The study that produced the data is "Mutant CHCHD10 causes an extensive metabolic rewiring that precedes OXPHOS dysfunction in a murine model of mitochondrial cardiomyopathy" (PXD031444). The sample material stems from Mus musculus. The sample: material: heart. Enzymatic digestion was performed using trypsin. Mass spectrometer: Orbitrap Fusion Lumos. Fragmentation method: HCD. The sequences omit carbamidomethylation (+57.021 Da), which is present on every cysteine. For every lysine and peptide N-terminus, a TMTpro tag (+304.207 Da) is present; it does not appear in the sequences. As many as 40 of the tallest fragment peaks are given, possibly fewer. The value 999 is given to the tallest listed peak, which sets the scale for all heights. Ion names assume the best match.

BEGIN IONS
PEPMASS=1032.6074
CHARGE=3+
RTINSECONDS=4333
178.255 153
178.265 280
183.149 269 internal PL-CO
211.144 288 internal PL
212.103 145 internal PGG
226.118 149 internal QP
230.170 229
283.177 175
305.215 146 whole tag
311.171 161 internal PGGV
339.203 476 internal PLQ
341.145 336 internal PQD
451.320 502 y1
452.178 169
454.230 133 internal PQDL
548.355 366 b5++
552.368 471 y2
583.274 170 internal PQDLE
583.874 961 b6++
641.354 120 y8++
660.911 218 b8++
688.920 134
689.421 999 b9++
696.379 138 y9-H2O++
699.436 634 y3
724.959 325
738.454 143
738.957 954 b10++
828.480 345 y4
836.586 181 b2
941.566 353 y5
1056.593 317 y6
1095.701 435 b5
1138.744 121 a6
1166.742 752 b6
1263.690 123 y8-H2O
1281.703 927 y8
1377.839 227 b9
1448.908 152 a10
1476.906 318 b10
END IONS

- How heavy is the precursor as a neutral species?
  That works out to 3094.800 Da: (m/z − 1.00728) × 3.

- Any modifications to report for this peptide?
  No modification to report.

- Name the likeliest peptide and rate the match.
  VKTSAAPGGVPLQPQDLEFTK
ID confidence: very high
Alternatives: none

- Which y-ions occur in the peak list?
  y1, y2, y3, y4, y5, y6 and y8.

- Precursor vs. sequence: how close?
  Theoretical m/z = 1032.6022, thus error = +5.0 ppm.

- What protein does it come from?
  Cytochrome b-c1 complex subunit 2, mitochondrial (Uqcrc2, Q9DB77), residues 22 to 42.